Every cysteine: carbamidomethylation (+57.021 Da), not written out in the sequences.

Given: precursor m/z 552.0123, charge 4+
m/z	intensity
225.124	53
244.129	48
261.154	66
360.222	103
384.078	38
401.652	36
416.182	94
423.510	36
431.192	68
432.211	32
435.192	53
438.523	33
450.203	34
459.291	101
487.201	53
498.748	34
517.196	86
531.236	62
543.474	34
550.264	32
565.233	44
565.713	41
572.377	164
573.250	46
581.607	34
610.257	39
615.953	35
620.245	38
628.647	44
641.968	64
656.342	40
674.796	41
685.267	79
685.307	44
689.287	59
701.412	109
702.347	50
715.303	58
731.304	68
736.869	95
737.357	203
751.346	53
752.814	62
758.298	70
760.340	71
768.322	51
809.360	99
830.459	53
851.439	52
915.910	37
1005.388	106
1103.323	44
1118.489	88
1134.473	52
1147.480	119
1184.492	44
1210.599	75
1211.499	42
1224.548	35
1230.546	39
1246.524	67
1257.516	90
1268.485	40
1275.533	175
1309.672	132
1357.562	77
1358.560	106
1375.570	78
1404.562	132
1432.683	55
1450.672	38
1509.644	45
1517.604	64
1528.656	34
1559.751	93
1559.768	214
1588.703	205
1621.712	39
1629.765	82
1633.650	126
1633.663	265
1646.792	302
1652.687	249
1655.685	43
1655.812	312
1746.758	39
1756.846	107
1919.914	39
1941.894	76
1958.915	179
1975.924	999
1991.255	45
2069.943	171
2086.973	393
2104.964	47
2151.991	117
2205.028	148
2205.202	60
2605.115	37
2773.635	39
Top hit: not identified

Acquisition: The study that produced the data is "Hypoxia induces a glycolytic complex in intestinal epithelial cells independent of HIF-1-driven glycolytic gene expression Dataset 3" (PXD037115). The sample was taken from Homo sapiens. Experimental condition: strain: Caco-2; material: cells. The peptides result from digestion with trypsin. Acquisition was done on Q Exactive. The software merged each recognised isotope cluster into one peak at charge 1.